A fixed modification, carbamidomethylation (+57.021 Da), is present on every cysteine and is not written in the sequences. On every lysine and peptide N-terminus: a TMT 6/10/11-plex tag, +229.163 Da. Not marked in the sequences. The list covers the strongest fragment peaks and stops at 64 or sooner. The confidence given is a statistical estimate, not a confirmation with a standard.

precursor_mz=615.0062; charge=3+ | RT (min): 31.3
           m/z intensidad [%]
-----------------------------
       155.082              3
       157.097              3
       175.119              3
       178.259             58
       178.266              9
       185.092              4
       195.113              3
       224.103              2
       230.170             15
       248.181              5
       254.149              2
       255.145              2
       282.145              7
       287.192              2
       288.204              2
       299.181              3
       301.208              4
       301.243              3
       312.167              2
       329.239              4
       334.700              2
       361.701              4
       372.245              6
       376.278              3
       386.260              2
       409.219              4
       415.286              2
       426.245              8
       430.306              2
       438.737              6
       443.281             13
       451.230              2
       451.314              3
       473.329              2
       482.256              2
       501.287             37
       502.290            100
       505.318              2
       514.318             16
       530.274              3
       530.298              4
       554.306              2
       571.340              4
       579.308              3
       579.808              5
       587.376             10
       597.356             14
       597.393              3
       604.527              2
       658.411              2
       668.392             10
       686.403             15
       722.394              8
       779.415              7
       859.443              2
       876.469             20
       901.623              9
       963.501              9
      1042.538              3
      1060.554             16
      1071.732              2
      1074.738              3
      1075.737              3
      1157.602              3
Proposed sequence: AAAATAPPSPGPAQPGPR, probability 99%
Mods: only the fixed ones; Elemental formula: C78[13C]4H132N23[15N]O24; Calculated monoisotopic mass: 1841.9951 Da; Mass error: +0.9 ppm; Intensity explained: 41%; Bonds covered: 13 of 17; Taxon: Cricetulus griseus
Assigned peaks:
y9	876.469
b4	514.318
y11	1060.554
cleaved tag	230.170
b6	686.403
b5-H2O	597.356
b3	443.281
b6-H2O	668.392
y10	963.501
y7	722.394
y4	426.245
y8	779.415
int PPS	282.145
b2	372.245
y9(2+)	438.737
b1	301.208
y7(2+)	361.701
y4-NH3	409.219
y1	175.119
y12(2+)	579.308
y12	1157.602
y11-H2O	1042.538
int PGPAQ	451.230
y2-NH3	255.145
a6	658.411
y9-NH3	859.443
y5	554.306
y10(2+)	482.256
y3-NH3	312.167
a3	415.286

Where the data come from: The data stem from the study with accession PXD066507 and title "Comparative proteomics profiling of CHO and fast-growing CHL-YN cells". The sample originates from Cricetulus griseus. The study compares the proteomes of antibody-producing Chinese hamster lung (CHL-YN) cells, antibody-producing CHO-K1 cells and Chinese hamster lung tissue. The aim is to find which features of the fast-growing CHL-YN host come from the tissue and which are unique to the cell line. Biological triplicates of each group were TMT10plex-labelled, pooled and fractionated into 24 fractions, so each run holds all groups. Conditions of this sample: tmt channels: CHO-K1-IgG cells, CHL-YN-IgG cells, lung tissue (triplicates); fraction: 23. Protease used: trypsin. MS instrument: Orbitrap Fusion Lumos | fragmentation: HCD.